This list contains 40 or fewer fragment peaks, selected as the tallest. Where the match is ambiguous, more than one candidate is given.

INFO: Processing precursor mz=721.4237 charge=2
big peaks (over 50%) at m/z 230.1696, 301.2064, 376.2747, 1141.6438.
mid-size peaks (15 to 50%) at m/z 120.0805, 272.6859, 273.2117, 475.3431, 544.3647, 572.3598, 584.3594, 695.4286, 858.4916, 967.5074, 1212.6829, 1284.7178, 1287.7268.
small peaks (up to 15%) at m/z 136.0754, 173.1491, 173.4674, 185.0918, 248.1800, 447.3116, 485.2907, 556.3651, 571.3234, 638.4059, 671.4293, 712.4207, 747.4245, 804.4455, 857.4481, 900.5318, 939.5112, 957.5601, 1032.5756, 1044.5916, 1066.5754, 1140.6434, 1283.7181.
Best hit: [TMT6plex]-APSVYGYVK[TMT6plex] [0.99]
Chemical formula: C63[13C]8H110N12[15N]2O17
Monoisotopic mass: 1440.8382 Da
Precursor error: -3.7 ppm
Cleavages seen: 8 of 8
Source protein: CRAL-TRIO domain-containing protein (CTHT_0016350, G0S286)
Organism: Chaetomium thermophilum
Observed mass: 1440.833 Da
Stretches of unproven order: none
Annotated peaks: 376.2747 y1, 475.3431 y2, 638.4059 y3, 695.4286 y4, 858.4916 y5, 957.5601 y6, 1044.5916 y7, 1141.6438 y8, 571.3234 y8(2+), 301.2064 b1, 485.2907 b3, 584.3594 b4, 747.4245 b5, 804.4455 b6, 967.5074 b7, 1066.5754 b8, 273.2117 a1, 556.3651 a4, 939.5112 a7, 712.4207 prec-H2O(2+), 185.0918 internal PS, 136.0754 imm. Y, 230.1696 whole tag

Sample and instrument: The sample derives from Thermochaetoides thermophila. Recorded for this sample: strain: CGMCC 3.17990; material: mycelium; medium: CCM medium; time: 3 days growth; temperature: 30, 50 and 55 °C mixed in one TMT set; fraction: 3. Peptides were produced with trypsin as the protease. MS2 spectra: HCD, acquired on Q Exactive Plus.